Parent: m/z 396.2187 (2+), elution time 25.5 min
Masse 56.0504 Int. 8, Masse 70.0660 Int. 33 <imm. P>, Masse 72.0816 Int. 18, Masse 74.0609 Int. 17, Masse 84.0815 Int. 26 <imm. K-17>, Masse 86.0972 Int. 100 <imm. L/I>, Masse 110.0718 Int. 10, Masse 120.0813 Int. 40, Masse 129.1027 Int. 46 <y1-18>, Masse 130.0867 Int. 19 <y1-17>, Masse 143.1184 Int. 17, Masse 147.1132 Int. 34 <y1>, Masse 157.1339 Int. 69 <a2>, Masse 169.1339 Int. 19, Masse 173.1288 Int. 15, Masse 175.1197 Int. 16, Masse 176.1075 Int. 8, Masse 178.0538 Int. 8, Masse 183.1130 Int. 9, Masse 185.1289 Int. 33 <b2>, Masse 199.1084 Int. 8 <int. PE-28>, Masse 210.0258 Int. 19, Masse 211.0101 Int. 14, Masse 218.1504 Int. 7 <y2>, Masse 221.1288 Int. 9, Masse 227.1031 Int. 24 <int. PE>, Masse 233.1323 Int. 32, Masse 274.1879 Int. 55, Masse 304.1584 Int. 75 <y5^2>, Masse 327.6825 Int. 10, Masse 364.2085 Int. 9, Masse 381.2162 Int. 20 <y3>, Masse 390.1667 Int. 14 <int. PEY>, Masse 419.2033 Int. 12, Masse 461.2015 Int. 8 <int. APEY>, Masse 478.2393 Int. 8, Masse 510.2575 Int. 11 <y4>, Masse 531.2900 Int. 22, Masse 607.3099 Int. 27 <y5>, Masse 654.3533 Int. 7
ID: LAPEYAK
Estimated confidence: 0.99
Mods: none; Molecular formula: C37H58N8O11; Precursor error: +0.4 ppm; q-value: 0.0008; Neutral mass: 790.423 Da; Residues whose order the peaks leave open: L1-A2

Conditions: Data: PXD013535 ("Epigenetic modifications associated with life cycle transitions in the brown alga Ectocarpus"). Material from Ectocarpus siliculosus was analysed. Experimental condition: strain: Ec32; material: histones from isolated nuclei; extract: acid-extracted histones, SDS-PAGE gel band, protease digest. enzyme=trypsin. How were the spectra acquired? On Q Exactive HF-X, using HCD.